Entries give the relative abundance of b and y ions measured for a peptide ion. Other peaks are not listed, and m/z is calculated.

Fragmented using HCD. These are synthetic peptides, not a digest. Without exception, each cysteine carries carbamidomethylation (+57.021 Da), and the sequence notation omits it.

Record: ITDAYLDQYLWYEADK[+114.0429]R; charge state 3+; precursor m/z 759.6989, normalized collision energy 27
175.119 60 y1
215.139 290 b2
330.166 140 b3
401.203 120 b4
417.257 230 y2
448.217 80 y6(2+)
532.284 180 y3
541.257 140 y7(2+)
564.266 170 b5
597.799 40 y8(2+)
603.321 410 y4
677.350 80 b6
732.363 669 y5
792.377 50 b7
800.873 90 y11(2+)
857.415 160 y12(2+)
895.427 999 y6
920.436 220 b8
938.947 180 y13(2+)
974.465 90 y14(2+)
1031.979 240 y15(2+)
1081.506 869 y7
1082.503 490 y16(2+)
1083.499 330 b9
1194.590 280 y8
1196.583 140 b10
1357.654 100 y9
1382.663 30 b11
1600.739 50 y11

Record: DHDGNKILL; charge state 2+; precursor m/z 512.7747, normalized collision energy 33
132.102 110 y1
245.186 569 y2
253.093 999 b2
334.143 60 b6(2+)
368.120 270 b3
390.685 529 b7(2+)
425.142 80 b4
447.227 300 b8(2+)
455.261 110 y8(2+)
486.365 20 y4
539.184 300 b5
657.429 40 y6
667.279 639 b6
772.456 90 y7
780.363 340 b7
893.448 50 b8

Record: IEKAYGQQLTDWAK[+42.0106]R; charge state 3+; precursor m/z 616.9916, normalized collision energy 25
175.119 60 y1
243.134 150 b2
301.674 80 y4(2+)
345.224 140 y2
359.188 30 y5(2+)
371.229 30 b3
395.708 60 b7(2+)
409.711 120 y6(2+)
416.262 380 y3
442.266 60 b4
459.738 310 b8(2+)
466.253 50 y7(2+)
516.280 130 b9(2+)
530.283 80 y8(2+)
566.803 100 b10(2+)
602.341 519 y4
605.329 170 b5
622.823 30 y10(2+)
624.317 110 b11(2+)
662.351 20 b6
704.354 20 y11(2+)
717.368 669 y5
752.875 10 b13(2+)
790.409 150 b7
803.920 170 y13(2+)
818.416 999 y6
868.442 100 y14(2+)
918.468 260 b8
931.500 240 y7
1031.552 80 b9
1059.558 40 y8
1132.600 20 b10
1247.627 50 b11

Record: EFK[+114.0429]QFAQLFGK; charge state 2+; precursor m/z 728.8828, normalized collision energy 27
147.113 100 y1
204.134 739 y2
277.118 30 b2
351.203 669 y3
464.287 420 y4
519.256 480 b3
590.827 749 y9(2+)
592.345 290 y5
647.315 60 b4
663.382 729 y6
664.362 300 y10(2+)
794.383 60 b5
810.451 849 y7
865.420 50 b6
938.509 999 y8
993.479 60 b7
1106.563 110 b8
1180.647 180 y9
1253.631 150 b9

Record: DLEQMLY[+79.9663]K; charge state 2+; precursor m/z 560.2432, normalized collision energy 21
147.113 210 y1
229.118 729 b2
358.161 130 b3
390.142 519 y2
446.188 460 y6(2+)
486.219 120 b4
503.227 739 y3
634.267 509 y4
762.326 569 y5
891.368 999 y6

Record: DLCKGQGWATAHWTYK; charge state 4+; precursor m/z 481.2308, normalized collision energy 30
147.113 450 y1
229.118 300 b2
310.176 210 y2
367.685 360 y5(2+)
389.149 50 b3
403.203 200 y6(2+)
411.224 180 y3
453.727 320 y7(2+)
489.246 579 y8(2+)
511.925 240 y13(3+)
559.258 310 b10(2+)
565.268 999 y14(3+)
574.265 60 b5
582.285 50 y9(2+)
597.303 509 y4
610.796 190 y10(2+)
703.336 280 y12(2+)
734.362 370 y5
767.383 50 y13(2+)
805.399 320 y6
906.447 410 y7
977.484 320 y8

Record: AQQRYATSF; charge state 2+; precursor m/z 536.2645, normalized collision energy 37
166.086 999 y1
200.103 230 b2
253.118 659 y2
324.167 30 b5(2+)
328.162 40 b3
354.166 30 y3
484.263 250 b4
647.326 210 b5
718.363 350 b6
744.367 110 y6
819.411 360 b7
872.426 509 y7
906.443 140 b8
1000.485 20 y8

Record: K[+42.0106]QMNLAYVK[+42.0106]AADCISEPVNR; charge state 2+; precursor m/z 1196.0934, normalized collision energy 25
289.162 80 y2
299.171 310 b2
430.212 80 b3
485.283 999 y4
614.326 170 y5
657.339 290 b5
701.358 539 y6
728.376 300 b6
814.442 70 y7
891.439 260 b7
974.472 260 y8
990.508 280 b8
1089.499 350 y9
1160.536 629 y10
1231.574 769 y11
1302.688 70 b11
1401.679 869 y12
1500.748 500 y13
1663.811 300 y14
1690.829 60 b14
1734.848 270 y15
1847.932 60 y16

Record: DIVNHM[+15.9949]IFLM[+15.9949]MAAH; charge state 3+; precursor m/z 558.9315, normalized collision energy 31
156.077 999 y1
227.114 240 y2
229.118 340 b2
298.151 130 y3
328.187 20 b3
345.159 60 y6(2+)
363.666 50 b6(2+)
418.693 30 y7(2+)
420.208 40 b7(2+)
429.191 220 y4
493.742 40 b8(2+)
576.227 350 y5
617.282 200 y10(2+)
674.304 120 y11(2+)
689.311 250 y6
723.838 220 y12(2+)
724.840 40 b12(2+)
726.324 210 b6
836.379 100 y7
839.408 260 b7
949.463 40 y8
986.476 130 b8
1096.499 30 y9

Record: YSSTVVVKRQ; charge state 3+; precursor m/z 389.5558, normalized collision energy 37
147.076 90 y1
251.103 30 b2
265.674 40 y4(2+)
303.178 120 y2
315.208 90 y5(2+)
364.742 50 y6(2+)
415.266 50 y7(2+)
431.272 350 y3
458.782 30 y8(2+)
530.341 739 y4
629.409 999 y5
728.478 350 y6
829.525 140 y7

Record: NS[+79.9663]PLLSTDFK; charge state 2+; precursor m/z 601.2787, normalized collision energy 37
147.113 450 y1
282.049 160 b2
294.181 999 y2
379.101 20 b3
409.208 140 y3
460.758 40 y8(2+)
510.256 180 y4
597.288 739 y5
710.372 719 y6
823.456 350 y7
920.509 200 y8